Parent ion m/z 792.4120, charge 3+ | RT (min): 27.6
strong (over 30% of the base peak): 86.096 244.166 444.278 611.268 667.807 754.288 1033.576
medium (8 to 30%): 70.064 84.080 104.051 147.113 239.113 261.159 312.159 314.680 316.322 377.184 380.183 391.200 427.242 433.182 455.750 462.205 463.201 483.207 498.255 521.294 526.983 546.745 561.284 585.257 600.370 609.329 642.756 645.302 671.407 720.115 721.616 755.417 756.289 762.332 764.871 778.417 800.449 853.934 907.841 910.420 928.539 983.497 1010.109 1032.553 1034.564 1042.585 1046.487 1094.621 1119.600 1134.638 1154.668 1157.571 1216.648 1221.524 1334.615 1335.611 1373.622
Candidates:
* LSLHEYMSMELLQEAGVSIPK (confidence 90%)
Mods: none
Monoisotopic mass: 2374.1913 Da
Share of listed intensity explained: 44%
Bonds covered: 9 of 20
Source protein: Succinate--CoA ligase [ADP-forming] subunit beta, mitochondrial (SUCLA2, A0A9L0S3T8)
Termini: one end was not made by the enzyme
Assignments:
ion	m/z
imm(P)	70.064
imm(K-17)	84.080
imm(L/I)	86.096
imm(M)	104.051
y1	147.113
y2	244.166
y4	444.278
y9-18^2	455.750
y10^2	521.294
b9^2	546.745
y6	600.370
b10^2	611.268
b11^2	667.807
y7	671.407
y8	800.449
y11	1154.668
b10	1221.524
b11	1334.615
b11 iso1	1335.611

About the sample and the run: The sample was prepared from Equus caballus. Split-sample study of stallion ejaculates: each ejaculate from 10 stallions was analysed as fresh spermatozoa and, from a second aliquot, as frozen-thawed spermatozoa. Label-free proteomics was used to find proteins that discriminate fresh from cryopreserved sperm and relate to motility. Recorded for this sample: material: spermatozoa; method: reversed-phase UHPLC, positive ESI, Q-TOF, auto MS/MS, label-free. For digestion, trypsin was used. The fragments were produced by CID.